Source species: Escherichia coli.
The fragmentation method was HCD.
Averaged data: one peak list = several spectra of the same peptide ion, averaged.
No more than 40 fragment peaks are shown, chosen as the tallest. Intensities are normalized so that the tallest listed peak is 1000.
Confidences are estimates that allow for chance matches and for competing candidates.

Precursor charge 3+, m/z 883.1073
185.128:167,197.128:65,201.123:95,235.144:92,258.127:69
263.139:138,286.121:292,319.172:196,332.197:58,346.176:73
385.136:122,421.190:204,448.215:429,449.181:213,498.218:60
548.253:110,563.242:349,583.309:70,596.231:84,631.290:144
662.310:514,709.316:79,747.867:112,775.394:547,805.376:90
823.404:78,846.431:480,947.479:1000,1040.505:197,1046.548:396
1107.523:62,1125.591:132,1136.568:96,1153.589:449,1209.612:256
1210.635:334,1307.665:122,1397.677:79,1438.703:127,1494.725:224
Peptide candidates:
1) AIFPNPN(+0.98)GDLLPGMYVTALVDEGSR (0.85)
2) AIFPN(+0.98)PNGDLLPGMYVTALVDEGSR (0.15)
The peaks do not settle the modification site.
Modified residues: deamidation on N7 | Theoretical neutral mass: 2646.3000 Da | Bond coverage: 15 of 24 | Protein: Multidrug resistance protein MdtE (mdtE, P37636) | Stretches of unproven order: A1-I2, P4-L10, G23-R25
Ions assigned (best match):
  185.128 b(2)
  201.123 internal-VT
  235.144 internal-YV-CO
  263.139 internal-YV
  286.121 internal-PGM
  319.172 y(3)
  332.197 b(3)
  385.136 internal-PN(+0.98)GD
  448.215 y(4)
  449.181 internal-PGMY
  498.218 internal-PN(+0.98)GDL
  548.253 internal-PGMYV
  563.242 y(5)
  596.231 internal-PNPN(+0.98)GD
  662.310 y(6)
  747.867 y(14)++
  775.394 y(7)
  846.431 y(8)
  947.479 y(9)
  1040.505 b(10)
  1046.548 y(10)
  1125.591 a(11)
  1136.568 b(11)-NH3
  1153.589 b(11)
  1209.612 y(11)
  1210.635 y(11) isotope
  1307.665 b(13)
  1397.677 y(13)
  1438.703 b(14)
  1494.725 y(14)